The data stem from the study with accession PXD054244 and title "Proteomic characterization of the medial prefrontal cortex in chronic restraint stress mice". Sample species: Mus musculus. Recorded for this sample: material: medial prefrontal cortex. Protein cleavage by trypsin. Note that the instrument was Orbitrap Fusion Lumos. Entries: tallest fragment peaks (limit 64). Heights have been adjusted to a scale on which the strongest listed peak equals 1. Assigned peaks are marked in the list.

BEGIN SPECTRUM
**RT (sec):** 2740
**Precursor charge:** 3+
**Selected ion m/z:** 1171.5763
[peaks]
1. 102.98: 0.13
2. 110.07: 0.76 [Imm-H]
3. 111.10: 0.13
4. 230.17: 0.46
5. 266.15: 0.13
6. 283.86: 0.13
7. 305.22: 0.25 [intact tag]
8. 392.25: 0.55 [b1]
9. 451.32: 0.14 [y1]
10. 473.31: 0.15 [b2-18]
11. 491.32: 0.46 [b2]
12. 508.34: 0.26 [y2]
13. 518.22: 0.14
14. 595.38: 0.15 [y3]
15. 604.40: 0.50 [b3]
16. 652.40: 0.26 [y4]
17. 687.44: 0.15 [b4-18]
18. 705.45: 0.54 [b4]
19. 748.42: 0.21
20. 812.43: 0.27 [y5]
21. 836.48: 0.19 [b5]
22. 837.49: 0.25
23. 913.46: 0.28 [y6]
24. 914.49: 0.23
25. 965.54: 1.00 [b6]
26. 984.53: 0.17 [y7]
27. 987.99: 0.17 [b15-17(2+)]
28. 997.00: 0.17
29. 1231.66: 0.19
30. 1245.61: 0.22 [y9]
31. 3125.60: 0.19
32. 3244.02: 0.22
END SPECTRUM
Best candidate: (tmtpro)-SVLTMEPVSFENEHSYLC(cam)TATC(cam)GSGK(tmtpro)
Posterior probability: 0.99
Also possible: -
Calculated mass: 3511.6919 Da; Precursor error: +4.3 ppm; Explained intensity: 71%; Observed mass: 3511.707 Da; Order not fixed by the main ion series: P7-L17, C18-T19